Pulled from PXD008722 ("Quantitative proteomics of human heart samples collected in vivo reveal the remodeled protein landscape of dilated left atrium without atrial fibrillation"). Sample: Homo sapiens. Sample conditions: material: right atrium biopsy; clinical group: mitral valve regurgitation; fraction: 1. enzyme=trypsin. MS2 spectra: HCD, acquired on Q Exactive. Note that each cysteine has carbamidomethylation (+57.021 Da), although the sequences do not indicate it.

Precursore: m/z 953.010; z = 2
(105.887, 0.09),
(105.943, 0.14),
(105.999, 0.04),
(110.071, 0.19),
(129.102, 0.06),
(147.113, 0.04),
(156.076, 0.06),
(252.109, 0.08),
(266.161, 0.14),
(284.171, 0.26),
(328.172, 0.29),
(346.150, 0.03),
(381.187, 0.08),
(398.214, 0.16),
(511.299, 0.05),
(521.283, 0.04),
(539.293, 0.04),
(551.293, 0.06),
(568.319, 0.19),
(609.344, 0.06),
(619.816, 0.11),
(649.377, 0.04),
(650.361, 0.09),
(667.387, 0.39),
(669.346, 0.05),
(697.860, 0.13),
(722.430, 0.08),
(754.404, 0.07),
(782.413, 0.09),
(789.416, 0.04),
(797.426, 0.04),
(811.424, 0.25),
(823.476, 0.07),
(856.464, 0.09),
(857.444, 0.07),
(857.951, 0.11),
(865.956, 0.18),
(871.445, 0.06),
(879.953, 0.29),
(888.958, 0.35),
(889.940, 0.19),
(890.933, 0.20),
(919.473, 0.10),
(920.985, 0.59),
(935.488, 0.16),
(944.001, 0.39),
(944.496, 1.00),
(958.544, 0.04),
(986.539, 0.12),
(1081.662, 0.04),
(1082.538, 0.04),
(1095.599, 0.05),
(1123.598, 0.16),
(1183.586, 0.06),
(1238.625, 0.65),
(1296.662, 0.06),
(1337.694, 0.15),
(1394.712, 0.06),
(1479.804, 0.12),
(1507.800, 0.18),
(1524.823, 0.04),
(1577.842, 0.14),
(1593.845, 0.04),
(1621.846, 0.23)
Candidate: GNRPAILTYHDVGLNHK 99%
Modifications: none | Monoisotopic mass: 1904.0017 Da | Bonds covered: 12 of 16 | Source protein: Protein NDRG4 (NDRG4, Q9ULP0) | Taxon: Homo sapiens
Peak identities:
944.50,parent-NH3 2+
1238.63,b11
667.39,y6
944.00,parent-H2O 2+
879.95,b16 2+
328.17,b3
284.17,y2
811.42,b15 2+
1621.85,b15
110.07,immonium H
568.32,y5
1507.80,b14
398.21,y3
1123.60,b10
1337.69,b12
1577.84,y14
266.16,y2-H2O
697.86,b13 2+
986.54,b9
1479.80,a14
619.82,b11 2+
919.47,y8
782.41,y7
650.36,y6-NH3
381.19,y3-NH3
722.43,b7
252.11,internal NH
823.48,b8
754.40,b14 2+
1394.71,b13
1296.66,y11
551.29,y5-NH3
609.34,b6
129.10,y1-H2O
871.45,b16-NH3 2+
1183.59,y10
669.35,b12 2+
1095.60,a10
511.30,y4
1593.85,a15
1082.54,y9
958.54,a9
789.42,y14 2+
147.11,y1